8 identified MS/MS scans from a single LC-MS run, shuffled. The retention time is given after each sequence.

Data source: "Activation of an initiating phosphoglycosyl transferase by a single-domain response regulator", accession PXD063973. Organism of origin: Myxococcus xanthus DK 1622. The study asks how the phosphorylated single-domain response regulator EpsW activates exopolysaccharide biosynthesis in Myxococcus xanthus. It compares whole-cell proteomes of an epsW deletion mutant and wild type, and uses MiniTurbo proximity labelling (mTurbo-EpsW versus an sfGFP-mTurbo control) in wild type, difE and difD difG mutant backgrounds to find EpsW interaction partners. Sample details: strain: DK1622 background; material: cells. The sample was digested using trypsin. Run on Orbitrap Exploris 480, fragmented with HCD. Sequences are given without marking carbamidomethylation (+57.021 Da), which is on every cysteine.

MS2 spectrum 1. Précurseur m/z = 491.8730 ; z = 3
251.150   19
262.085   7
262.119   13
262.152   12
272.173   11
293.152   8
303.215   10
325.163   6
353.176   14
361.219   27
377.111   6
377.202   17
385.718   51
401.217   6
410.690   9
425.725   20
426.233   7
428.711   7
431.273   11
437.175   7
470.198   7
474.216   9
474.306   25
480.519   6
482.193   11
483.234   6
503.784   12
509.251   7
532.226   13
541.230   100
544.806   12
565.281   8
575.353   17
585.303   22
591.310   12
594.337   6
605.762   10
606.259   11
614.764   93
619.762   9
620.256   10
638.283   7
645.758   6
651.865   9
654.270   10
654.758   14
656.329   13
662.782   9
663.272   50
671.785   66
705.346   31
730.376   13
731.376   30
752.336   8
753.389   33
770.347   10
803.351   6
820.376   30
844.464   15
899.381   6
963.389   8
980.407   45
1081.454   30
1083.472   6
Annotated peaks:
303.215: y2
431.273: y3
591.310: y4
705.346: y5
353.176: y5++
820.376: y6
410.690: y6++
980.407: y7
1081.454: y8
541.230: y8++
614.764: y9++
671.785: y10++
803.351: y6-NH3
482.193: y7-NH3++
532.226: y8-H2O++
605.762: y9-H2O++
662.782: y10-H2O++
663.272: y10-NH3++
262.085: int(TC)
262.119: int(NF)
377.111: int(TCD)
606.259: y9-H2O++ isotope
What it could be:
1. MNFTCDNCQKR 0.99
tR = 11.5 min

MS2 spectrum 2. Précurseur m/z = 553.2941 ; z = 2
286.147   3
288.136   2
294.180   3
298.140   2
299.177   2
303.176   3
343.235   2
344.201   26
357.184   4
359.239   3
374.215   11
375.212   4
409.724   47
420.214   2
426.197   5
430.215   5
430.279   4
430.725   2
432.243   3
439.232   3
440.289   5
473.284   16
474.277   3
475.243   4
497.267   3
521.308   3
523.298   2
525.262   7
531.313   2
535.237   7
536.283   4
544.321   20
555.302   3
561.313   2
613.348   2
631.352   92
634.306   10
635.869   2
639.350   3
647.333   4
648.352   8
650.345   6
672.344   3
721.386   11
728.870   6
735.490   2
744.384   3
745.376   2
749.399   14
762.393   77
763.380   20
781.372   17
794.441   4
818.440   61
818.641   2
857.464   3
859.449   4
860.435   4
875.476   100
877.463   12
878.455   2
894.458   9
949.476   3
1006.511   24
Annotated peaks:
303.176: y2
374.215: y3
473.284: y4
544.321: y5
631.352: y6
762.393: y7
875.476: y8
1006.511: y9
344.201: b3
475.243: b4
613.348: y6-H2O
744.384: y7-H2O
857.464: y8-H2O
What it could be:
1. VMLMSAVAQR 0.99
Probably mixed in: VGMPAEQVFK (2+, m/z 553.29): b3 288.136, y2 294.180, y4 521.308, y6 721.386, y7 818.440, y8 949.476
tR = 23.1 min

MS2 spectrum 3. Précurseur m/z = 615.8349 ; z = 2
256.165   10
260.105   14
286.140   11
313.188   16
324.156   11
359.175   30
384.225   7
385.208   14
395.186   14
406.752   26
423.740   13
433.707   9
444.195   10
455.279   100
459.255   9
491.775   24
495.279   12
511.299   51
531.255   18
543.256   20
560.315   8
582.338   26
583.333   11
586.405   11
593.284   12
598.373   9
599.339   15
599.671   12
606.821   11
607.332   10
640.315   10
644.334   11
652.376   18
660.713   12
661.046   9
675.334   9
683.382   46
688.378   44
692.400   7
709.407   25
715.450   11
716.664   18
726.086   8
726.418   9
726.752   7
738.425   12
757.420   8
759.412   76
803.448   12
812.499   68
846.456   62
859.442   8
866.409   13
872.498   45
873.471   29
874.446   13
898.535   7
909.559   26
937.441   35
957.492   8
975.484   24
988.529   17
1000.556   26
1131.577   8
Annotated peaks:
560.315: y5
688.378: y7
759.412: y8
872.498: y9
1000.556: y10
359.175: b3
491.775: y10-H2O++
256.165: int(LAA)
313.188: int(QLA)
384.225: int(QLAA)
What it could be:
1. VMQLAAGNLSAR 0.99
Probably mixed in: VPAQM(ox)PPEAPPELVAKR (3+, m/z 616.00): y5 586.405, b6 640.315, y6 715.450, y7 812.499, b8 866.409, y8 909.559, b9 937.441
tR = 21.1 min

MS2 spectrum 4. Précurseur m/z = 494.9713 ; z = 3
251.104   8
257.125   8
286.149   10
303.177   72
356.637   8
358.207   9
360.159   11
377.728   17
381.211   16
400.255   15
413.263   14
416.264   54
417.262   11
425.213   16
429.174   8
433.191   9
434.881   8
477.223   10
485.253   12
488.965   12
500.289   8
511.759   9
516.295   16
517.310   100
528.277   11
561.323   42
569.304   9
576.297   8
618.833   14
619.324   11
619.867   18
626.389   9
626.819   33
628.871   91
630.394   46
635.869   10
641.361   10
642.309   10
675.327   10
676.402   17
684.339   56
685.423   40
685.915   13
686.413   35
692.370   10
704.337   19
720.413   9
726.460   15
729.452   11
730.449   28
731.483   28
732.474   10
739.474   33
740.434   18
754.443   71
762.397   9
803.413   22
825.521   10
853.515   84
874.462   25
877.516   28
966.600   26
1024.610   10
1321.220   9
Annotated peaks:
303.177: y3
416.264: y4
517.310: y5
630.394: y6
628.871: y11++
754.443: b6
377.728: b6++
853.515: b7
966.600: b8
286.149: y3-NH3
500.289: y5-NH3
619.867: y11-H2O++
676.402: y12-H2O++
825.521: a7
488.965: parent-H2O+++
528.277: int(LREE)
What it could be:
1. LLLREEVLTLGAR 0.99
tR = 28.1 min

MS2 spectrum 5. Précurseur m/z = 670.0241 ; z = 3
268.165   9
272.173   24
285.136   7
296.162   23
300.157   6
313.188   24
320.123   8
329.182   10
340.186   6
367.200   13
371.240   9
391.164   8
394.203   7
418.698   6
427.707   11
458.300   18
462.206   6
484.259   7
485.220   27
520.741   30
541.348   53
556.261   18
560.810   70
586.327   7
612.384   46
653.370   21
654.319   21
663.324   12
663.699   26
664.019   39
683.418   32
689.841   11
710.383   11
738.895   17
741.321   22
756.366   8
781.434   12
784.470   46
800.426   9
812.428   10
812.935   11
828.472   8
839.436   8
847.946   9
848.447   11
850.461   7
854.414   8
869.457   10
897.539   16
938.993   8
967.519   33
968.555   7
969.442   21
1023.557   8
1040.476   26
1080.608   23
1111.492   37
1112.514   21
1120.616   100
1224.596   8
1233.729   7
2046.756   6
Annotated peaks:
272.173: y2
371.240: y3
541.348: y5
612.384: y6
683.418: y7
784.470: y8
285.136: b2
741.321: b6
854.414: b7
427.707: b7++
969.442: b8
485.220: b8++
1040.476: b9
520.741: b9++
556.261: b10++
1224.596: b11
663.324: b12++
418.698: b7-H2O++
654.319: b12-H2O++
689.841: b13-H2O++
664.019: parent-H2O+++
300.157: int(LDA)
313.188: int(AAGL)
What it could be:
1. HFTPEELDAALTAAGLVPR 0.99
tR = 36.7 min

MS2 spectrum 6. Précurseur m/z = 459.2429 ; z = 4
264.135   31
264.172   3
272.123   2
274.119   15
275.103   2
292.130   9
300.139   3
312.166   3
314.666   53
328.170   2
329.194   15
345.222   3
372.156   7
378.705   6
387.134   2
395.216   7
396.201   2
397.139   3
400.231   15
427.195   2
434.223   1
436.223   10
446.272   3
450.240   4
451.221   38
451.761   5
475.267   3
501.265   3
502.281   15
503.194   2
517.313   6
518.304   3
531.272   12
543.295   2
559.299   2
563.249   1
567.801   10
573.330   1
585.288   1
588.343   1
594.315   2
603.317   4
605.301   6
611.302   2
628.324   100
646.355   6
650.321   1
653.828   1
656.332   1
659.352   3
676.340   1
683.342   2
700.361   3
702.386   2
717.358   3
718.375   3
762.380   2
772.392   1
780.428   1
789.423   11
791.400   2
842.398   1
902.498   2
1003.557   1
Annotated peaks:
345.222: y3
588.343: y5
702.386: y6
789.423: y7
395.216: y7++
902.498: y8
451.761: y8++
1003.557: y9
502.281: y9++
567.801: y10++
603.317: y11++
501.265: b5
700.361: b7
772.392: y7-NH3
594.315: y11-H2O++
683.342: b7-NH3
What it could be:
1. GKTVDQAMTISNKDVAR 0.99
Probably mixed in: QYPMAPGR (2+, m/z 460.23): b2 292.130, y3 329.194, y4 400.231, y5 531.272, y6 628.324
tR = 13.9 min

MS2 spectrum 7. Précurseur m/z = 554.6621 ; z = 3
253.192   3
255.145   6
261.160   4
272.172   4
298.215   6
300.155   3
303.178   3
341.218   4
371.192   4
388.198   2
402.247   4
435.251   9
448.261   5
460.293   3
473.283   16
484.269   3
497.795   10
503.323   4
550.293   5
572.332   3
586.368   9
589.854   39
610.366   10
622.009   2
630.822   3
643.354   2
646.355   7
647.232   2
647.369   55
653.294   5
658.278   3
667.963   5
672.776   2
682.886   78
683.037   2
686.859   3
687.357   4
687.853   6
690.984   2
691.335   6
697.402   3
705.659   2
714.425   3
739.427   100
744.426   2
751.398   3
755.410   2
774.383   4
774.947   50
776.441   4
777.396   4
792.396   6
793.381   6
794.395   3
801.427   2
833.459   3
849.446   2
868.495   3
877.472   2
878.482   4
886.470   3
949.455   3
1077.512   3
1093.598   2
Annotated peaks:
272.172: y2
610.366: y6
448.261: y8++
497.795: y9++
589.854: y11++
647.369: y12++
682.886: y13++
739.427: y14++
774.947: y15++
298.215: b3
744.426: b15++
255.145: y2-NH3
878.482: y8-NH3
300.155: int(LAD)
371.192: int(ALAD)
What it could be:
1. LALADALVREPGALPR 0.99
tR = 28.7 min

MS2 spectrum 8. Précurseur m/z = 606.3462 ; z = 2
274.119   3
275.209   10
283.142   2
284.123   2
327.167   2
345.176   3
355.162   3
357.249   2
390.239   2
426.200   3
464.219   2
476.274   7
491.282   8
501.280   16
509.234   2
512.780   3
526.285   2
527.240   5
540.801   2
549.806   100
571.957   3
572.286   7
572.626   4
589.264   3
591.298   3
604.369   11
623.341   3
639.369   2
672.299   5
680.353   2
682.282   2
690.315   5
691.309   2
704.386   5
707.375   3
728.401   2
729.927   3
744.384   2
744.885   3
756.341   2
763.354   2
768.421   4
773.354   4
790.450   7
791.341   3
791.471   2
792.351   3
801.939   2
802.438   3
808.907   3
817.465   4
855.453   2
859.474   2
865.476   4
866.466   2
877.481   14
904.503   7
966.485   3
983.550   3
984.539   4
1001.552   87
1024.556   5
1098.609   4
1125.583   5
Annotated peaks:
476.274: y4
591.298: y5
704.386: y6
817.465: y7
904.503: y8
1001.552: y9
501.280: y9++
1098.609: y10
549.806: y10++
345.176: y3-H2O
983.550: y9-H2O
984.539: y9-NH3
540.801: y10-H2O++
526.285: int(PSLLD)
623.341: int(PPSLLD)
639.369: int(PSLLDL)
What it could be:
1. LPPSLLDLESK 0.99
Probably mixed in: TPEGAAYTFSWLTDKK (3+, m/z 605.64): y2 275.209, y4 491.282, y5 604.369, b7 690.315, y6 790.450, y7 877.481
tR = 29.3 min